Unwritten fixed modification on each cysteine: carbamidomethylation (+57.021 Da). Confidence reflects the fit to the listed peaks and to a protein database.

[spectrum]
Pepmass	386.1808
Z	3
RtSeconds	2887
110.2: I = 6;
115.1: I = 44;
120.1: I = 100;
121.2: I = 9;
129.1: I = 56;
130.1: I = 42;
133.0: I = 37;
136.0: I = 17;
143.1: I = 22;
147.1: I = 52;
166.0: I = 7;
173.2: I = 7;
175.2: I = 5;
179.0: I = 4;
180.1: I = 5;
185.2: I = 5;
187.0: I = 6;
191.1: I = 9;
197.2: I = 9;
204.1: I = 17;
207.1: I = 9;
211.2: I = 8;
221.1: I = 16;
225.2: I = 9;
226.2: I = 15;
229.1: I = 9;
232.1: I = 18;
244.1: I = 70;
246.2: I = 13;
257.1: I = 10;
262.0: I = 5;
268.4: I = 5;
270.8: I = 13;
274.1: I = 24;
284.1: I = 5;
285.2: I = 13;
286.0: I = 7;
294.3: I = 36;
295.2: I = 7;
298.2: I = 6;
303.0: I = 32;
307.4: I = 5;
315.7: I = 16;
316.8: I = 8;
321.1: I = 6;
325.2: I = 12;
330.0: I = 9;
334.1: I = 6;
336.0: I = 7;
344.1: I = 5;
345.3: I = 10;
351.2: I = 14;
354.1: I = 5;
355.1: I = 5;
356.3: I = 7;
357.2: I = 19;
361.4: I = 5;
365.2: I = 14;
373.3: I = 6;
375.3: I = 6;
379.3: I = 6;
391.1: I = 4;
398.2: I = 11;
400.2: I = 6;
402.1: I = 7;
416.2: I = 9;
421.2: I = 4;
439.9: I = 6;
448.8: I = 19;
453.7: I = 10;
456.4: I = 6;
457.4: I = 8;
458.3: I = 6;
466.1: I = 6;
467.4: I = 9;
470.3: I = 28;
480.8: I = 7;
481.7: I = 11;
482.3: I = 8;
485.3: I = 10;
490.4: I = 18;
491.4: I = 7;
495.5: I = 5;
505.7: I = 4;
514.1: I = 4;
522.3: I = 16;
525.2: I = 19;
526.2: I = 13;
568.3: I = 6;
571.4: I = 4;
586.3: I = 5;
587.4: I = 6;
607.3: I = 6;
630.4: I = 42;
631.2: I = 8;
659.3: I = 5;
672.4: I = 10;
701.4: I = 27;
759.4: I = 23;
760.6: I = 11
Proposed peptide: LM(+15.99)HSFCAFK
Estimated probability: 99%
Competing matches: none in contention
PTMs: oxidation on M2
Elemental formula: C52H77N13O13S2
Calculated mass: 1155.5205 Da
Bonds covered: 8 of 8
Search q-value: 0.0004
Protein match: Tissue factor pathway inhibitor (TFPI, P10646)
Protein positions: 49-57
Organism: Homo sapiens
Measured neutral mass: 1155.521 Da
Stretches of unproven order: none
Peak identities:
147.1 y1
294.3 y2
365.2 y3
525.2 y4
672.4 y5
759.4 y6
448.8 y7^2+
522.3 y8^2+
398.2 b3
485.3 b4
129.1 y1-H2O
110.2 H immonium
120.1 F immonium
760.6 y6 isotope

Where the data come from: Derived from Homo sapiens. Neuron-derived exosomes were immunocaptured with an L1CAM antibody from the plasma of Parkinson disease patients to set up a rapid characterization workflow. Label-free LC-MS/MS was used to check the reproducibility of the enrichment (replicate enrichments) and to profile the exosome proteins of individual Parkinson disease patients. Sample conditions: material: neuron-derived exosomes from blood plasma; clinical group: Parkinson disease; extract: L1CAM immunocapture, S-trap tryptic digest. The proteins had been digested by trypsin. Which instrument and fragmentation? Orbitrap Fusion and HCD. Fragment m/z values are accurate only to about 0.5.